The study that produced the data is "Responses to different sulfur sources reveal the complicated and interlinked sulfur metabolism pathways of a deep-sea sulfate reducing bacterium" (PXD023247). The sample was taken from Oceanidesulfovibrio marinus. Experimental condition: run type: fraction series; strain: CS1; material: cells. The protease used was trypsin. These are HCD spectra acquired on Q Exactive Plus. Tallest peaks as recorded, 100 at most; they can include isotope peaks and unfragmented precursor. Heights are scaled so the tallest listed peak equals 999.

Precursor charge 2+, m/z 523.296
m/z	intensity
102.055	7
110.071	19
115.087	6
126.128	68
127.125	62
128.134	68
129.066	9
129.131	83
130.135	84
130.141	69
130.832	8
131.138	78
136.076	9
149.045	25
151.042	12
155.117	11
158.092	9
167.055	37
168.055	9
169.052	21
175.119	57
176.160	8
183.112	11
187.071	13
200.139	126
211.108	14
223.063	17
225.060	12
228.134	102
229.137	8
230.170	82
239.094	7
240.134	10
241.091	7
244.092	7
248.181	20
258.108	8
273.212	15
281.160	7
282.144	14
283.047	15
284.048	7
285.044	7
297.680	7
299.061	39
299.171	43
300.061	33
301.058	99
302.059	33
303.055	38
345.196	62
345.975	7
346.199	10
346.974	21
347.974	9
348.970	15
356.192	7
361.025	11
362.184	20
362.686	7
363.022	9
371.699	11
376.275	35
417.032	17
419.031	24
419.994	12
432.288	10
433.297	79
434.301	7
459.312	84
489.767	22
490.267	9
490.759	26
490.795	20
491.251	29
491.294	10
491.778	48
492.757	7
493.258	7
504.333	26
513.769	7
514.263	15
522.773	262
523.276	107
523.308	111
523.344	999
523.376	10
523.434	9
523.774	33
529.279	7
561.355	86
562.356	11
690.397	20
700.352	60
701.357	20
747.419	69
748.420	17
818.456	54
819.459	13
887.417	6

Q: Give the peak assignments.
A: 200.139: a_2, 228.134: b_2, 561.355: y_4, 130.135: tag reporter, 129.131: tag reporter, 230.170: tag ion, 433.297: y_2, 131.138: tag reporter, 130.141: tag reporter, 747.419: y_6, 126.128: tag reporter, 128.134: tag reporter, 127.125: tag reporter, 818.456: y_7, 299.171: b_3, 376.275: y_1, 504.333: y_3, 690.397: y_5, 748.420: y_6 iso1, 282.144: b_3-NH3, 211.108: b_2-NH3, 819.459: y_7 iso1, 562.356: y_4 iso1, 229.137: b_2 iso1, 258.108: internal-AGE, 102.055: imm. E, 434.301: y_2 iso1, 356.192: b_4, 244.092: internal-GEG, 281.160: b_3-H2O

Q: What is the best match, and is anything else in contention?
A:
1. NLAGEGAGK(tmt): confident

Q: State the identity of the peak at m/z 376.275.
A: At m/z 376.275 the ion is y_1, which denotes the last residue (K), charge 1+.